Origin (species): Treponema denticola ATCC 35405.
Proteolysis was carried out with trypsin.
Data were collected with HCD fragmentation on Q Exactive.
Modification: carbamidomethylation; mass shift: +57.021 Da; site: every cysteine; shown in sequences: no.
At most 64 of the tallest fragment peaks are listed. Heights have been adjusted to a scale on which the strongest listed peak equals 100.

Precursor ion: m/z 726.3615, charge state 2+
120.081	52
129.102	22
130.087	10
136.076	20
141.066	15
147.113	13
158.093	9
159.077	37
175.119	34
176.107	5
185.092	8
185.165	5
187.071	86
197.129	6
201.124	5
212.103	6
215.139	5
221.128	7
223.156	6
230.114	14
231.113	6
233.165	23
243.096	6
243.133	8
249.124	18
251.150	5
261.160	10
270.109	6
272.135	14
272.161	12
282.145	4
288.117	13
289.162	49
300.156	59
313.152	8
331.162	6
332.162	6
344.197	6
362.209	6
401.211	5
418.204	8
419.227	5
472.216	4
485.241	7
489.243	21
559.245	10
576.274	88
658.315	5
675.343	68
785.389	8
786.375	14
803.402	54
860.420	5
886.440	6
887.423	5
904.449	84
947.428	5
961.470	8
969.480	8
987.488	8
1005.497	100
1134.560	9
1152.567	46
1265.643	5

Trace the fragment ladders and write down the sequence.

The precursor is at m/z 726.3615, its charge is 2+, and its neutral mass is 1450.708 Da.

In the y series, reading runs from the C-terminus and begins at water plus a proton (19.018):
y1 175.119: +156.101 = R
y2 289.162: +114.043 = N
y3 418.204: +129.042 = E
y4 489.243: +71.039 = A
y5 576.274: +87.031 = S
y6 675.343: +99.069 = V
y7 803.402: +128.059 = Q
y8 904.449: +101.047 = T
y9 1005.497: +101.048 = T
y10 1152.567: +147.070 = F
y11 1265.643: +113.076 = L/I
What is left from the last y ion to MH+: 186.07 = a gap that may be W, or A + D, or E + G (this step gives no order)

b series read N-terminus first; origin at a proton (1.007):
b? 187.071: +186.064 = a gap that may be W, or A + D, or E + G (this step gives no order)
b? 300.156: +113.085 = L/I

Partial sequence: {186.064}LFTTQVSAENR. L stands for leucine or isoleucine, which have the same mass.

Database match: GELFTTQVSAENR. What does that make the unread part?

186.064: GE, 186.064 by calculation
Total: 1450.705 Da calculated, 1450.708 Da from the precursor.

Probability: 0.99
Fragment annotation: 175.12 y1+ +R; 289.16 y2+ +N; 418.20 y3+ +E; 489.24 y4+ +A; 576.27 y5+ +S; 675.34 y6+ +V; 803.40 y7+ +Q; 904.45 y8+ +T; 1005.50 y9+ +T; 1152.57 y10+ +F; 1265.64 y11+ +L; 187.07 b2+ +GE; 300.16 b3+ +L; 158.09 y1-NH3+; 272.14 y2-NH3+; 472.22 y4-NH3+; 559.25 y5-NH3+; 658.32 y6-NH3+; 785.39 y7-H2O+; 786.38 y7-NH3+; 886.44 y8-H2O+; 887.42 y8-NH3+; 987.49 y9-H2O+; 1134.56 y10-H2O+; 282.15 b3-H2O+; 159.08 a2+; 272.16 a3+; 212.10 TQ-H2O internal; 215.14 EL-CO internal; 221.13 FT-CO internal; 230.11 TQ internal; 231.11 FT-H2O internal; 233.17 LF-CO internal; 243.13 EL internal; 249.12 FT internal; 261.16 LF internal; 270.11 SAE-H2O internal; 288.12 SAE internal; 313.15 TTQ-H2O internal; 331.16 TTQ internal; 344.20 LFT-H2O internal; 362.21 LFT internal; 120.08 imm F